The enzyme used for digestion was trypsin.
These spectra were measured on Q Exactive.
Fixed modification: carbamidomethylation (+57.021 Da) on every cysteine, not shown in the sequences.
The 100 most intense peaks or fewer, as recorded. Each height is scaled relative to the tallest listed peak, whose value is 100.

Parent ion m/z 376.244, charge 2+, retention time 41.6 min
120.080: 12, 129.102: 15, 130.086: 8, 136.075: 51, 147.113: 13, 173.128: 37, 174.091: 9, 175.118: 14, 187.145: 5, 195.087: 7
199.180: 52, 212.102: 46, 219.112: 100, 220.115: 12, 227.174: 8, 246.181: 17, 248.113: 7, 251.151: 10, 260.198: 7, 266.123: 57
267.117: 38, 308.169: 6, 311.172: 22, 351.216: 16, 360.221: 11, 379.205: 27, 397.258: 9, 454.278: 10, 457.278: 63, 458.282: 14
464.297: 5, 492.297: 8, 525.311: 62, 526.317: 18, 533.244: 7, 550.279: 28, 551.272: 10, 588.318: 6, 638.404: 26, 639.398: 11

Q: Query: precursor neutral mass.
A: The neutral mass is 750.473 Da, from (m/z − 1.00728) × 2.

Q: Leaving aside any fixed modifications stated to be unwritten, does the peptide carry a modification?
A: No reportable modification.

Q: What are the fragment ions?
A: 129.102 is y1-H2O, 130.086 is y1-NH3, 147.113 is y1, 199.180 is a2, 227.174 is b2, 260.198 is y2, 397.258 is y3, 454.278 is y4, 464.297 is a5, 492.297 is b5, 525.311 is y5, 526.317 is y5 isotope, 638.404 is y6

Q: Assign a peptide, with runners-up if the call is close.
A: LLAGHLK - confident, 99%

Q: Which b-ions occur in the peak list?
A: b2 and b5.

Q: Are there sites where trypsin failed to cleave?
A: None were missed.

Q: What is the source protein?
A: Adenine phosphoribosyltransferase (Aprt, P36972), residues 45 to 51 (shared; other genes: 2).